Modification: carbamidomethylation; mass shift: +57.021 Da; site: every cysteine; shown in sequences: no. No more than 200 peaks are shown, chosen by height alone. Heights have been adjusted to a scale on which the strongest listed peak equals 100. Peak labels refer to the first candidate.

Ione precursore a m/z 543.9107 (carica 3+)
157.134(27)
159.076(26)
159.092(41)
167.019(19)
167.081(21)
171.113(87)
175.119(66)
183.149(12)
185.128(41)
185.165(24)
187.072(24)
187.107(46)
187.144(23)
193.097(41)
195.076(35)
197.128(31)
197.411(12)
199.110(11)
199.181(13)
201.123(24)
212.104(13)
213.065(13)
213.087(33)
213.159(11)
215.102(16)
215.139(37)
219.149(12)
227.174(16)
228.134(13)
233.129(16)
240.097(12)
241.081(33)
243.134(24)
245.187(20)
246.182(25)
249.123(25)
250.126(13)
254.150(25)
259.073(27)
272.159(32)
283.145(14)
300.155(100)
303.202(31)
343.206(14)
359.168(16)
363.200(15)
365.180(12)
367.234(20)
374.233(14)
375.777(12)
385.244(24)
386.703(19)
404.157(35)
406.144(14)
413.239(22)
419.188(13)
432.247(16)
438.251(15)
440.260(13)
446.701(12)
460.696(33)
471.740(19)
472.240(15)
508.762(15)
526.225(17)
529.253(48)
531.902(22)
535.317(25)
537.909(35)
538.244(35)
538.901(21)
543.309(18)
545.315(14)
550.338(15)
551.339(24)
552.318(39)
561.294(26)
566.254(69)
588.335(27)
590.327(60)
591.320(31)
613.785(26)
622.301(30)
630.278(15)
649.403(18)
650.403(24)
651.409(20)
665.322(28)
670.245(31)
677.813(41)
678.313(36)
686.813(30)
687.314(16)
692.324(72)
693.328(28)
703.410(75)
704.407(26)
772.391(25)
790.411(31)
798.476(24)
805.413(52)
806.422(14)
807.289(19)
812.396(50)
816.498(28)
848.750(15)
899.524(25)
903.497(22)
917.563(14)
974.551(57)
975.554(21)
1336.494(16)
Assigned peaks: 246.182 y2 | 303.202 y3 | 432.247 y4 | 561.294 y5 | 692.324 y6 | 805.413 y7 | 471.740 y8^2+ | 529.253 y9^2+ | 622.301 y10^2+ | 686.813 y11^2+ | 613.785 y10-17^2+ | 677.813 y11-18^2+ | 240.097 b2-18 | 241.081 b2-17 | 670.245 b5-18 | 404.157 b6-18^2+ | 460.696 b7-18^2+ | 526.225 b8-18^2+ | 537.909 precursor-18^3+ | 159.092 Imm-W | 472.240 y8^2+ isotope | 538.244 precursor-18^3+ isotope | 678.313 y11-18^2+ isotope | 687.314 y11^2+ isotope | 693.328 y6 isotope | 806.422 y7 isotope
What it could be: {"QEEWDHLMEEGVK": 0.99}
PTMs: none | Molecular formula: C70H104N18O25S | Precursor mass error: -2.3 ppm | Share of listed intensity explained: 26% | Bond coverage: 10 of 12 | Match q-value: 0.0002 | Species: Aquifex aeolicus | Observed mass: 1628.710 Da | Residues the ladder does not order: Q1-E2, V12-K13

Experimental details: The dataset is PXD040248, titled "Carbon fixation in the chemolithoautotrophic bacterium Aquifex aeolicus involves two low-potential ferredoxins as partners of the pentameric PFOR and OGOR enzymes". The sample derives from Aquifex aeolicus. The sample: strain: VF5; material: cells; medium: SME mineral medium with thiosulfate under H2/CO2; time: late exponential phase; extract: total protein extract (5% SDS), S-Trap digestion. The proteins had been digested by trypsin. Fragment spectra were generated by HCD and measured on Q Exactive.